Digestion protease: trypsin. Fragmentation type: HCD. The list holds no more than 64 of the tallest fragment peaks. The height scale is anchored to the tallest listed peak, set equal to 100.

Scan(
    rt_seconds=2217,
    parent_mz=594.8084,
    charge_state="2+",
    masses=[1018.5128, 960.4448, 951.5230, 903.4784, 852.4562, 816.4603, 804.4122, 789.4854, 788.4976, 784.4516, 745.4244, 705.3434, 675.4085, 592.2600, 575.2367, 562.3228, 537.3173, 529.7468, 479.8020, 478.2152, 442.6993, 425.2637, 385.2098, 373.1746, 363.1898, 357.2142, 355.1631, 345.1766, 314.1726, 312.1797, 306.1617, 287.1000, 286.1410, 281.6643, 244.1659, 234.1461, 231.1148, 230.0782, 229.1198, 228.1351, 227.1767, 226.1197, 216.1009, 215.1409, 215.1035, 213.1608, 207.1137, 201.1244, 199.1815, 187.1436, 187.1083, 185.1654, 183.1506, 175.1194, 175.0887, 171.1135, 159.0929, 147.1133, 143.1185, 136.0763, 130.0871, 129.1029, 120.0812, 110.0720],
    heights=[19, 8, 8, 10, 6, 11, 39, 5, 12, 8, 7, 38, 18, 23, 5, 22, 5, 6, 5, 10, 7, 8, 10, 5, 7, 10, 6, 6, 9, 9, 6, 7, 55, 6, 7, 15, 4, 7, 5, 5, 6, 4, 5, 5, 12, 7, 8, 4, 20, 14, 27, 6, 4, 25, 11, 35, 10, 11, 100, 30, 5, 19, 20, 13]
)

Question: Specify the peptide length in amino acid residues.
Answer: 11 residues.

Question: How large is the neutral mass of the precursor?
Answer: Neutral mass = 2 × (m/z − 1.00728) = 1187.602 Da.

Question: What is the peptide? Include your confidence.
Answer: GIDVVLNDESK (confident)

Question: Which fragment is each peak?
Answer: 147.1133 is y1 +K; 234.1461 is y2 +S; 363.1898 is y3 +E; 478.2152 is y4 +D; 592.2600 is y5 +N; 705.3434 is y6 +L; 804.4122 is y7 +V; 903.4784 is y8 +V; 1018.5128 is y9 +D; 171.1135 is b2 +GI; 286.1410 is b3 +D; 385.2098 is b4 +V; 129.1029 is y1-H2O; 130.0871 is y1-NH3; 345.1766 is y3-H2O; 575.2367 is y5-NH3; 143.1185 is a2; 357.2142 is a4; 185.1654 is int VL-CO; 187.1083 is int DV-CO; 201.1244 is int ID-CO; 213.1608 is int VL; 215.1035 is int DV; 228.1351 is int LN; 229.1198 is int ID; 230.0782 is int ND; 314.1726 is int DVV

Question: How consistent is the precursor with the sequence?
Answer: Computed m/z 594.8090, giving -1.0 ppm error.